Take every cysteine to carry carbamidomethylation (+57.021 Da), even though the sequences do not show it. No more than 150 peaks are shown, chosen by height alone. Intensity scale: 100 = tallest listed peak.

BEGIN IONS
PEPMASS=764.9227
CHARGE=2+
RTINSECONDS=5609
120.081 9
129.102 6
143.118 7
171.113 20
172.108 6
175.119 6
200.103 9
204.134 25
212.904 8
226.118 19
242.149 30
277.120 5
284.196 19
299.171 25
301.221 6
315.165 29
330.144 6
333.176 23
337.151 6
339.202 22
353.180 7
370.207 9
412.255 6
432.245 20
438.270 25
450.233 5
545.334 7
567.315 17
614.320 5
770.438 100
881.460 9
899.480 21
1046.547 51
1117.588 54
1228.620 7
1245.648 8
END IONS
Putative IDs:
#1 LGIQAFEPQLVEGK (prob. 0.99)
Mods: none
Calculated mass: 1527.8297 Da
Share of listed intensity explained: 92%
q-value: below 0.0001
Measured neutral mass: 1527.831 Da
Residues the ladder does not order: L1-G2, P8-Q9, G13-K14
Peak labels:
120.081  imm F
129.102  y1-H2O
143.118  a2
171.113  b2
172.108  internal-QA-CO
200.103  internal-QA
204.134  y2
226.118  internal-PQ
242.149  internal-IQ
277.120  internal-FE
284.196  b3
299.171  internal-GIQ
315.165  y3-H2O
333.176  y3
339.202  internal-PQL
370.207  internal-GIQA
412.255  b4
432.245  y4
438.270  internal-PQLV
545.334  y5
567.315  internal-PQLVE
614.320  y11-H2O++
770.438  y7
899.480  y8
1046.547  y9
1117.588  y10
1228.620  y11-NH3
1245.648  y11

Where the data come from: The sample was taken from Microbacterium sp. Recorded for this sample: strain: Viu2A. The proteins had been digested by trypsin. The instrument in this experiment was Q Exactive HF.